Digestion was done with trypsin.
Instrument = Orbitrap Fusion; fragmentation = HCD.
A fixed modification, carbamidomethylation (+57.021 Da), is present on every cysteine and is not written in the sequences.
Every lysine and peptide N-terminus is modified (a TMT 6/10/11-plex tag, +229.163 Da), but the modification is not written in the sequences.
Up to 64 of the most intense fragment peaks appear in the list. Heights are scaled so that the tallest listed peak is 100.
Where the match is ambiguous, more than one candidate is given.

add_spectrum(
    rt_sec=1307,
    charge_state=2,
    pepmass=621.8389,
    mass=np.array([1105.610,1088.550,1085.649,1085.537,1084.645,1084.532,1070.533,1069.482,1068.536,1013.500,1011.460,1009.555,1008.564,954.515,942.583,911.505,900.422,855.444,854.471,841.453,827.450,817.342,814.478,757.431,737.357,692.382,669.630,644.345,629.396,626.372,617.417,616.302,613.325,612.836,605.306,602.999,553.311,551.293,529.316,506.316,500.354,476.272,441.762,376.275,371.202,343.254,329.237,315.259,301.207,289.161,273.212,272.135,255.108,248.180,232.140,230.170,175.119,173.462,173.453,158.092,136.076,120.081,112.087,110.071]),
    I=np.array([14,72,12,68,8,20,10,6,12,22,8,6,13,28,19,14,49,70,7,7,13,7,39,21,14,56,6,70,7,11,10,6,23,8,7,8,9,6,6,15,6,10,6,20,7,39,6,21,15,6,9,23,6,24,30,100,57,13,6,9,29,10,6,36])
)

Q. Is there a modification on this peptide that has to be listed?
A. Nope.

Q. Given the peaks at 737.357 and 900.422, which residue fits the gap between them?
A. The observed gap, 163.065, agrees with the residue mass of tyrosine (Y), 163.063.

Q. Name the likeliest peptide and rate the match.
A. LYDAYVNR (almost certain, 99%)

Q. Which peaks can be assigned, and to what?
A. 112.087 imm R-NH3; 136.076 imm Y; 158.092 y_1-NH3; 175.119 y_1; 230.170 cleaved tag; 272.135 y_2-NH3; 289.161 y_2; 315.259 a_1; 343.254 b_1; 371.202 y_3-NH3; 506.316 b_2; 551.293 y_4; 605.306 y_5-NH3; 612.836 parent-H2O 2+; 613.325 parent-NH3 2+; 692.382 b_4; 737.357 y_6; 827.450 a_5; 855.444 b_5; 900.422 y_7; 954.515 b_6

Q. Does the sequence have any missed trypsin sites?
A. There are none.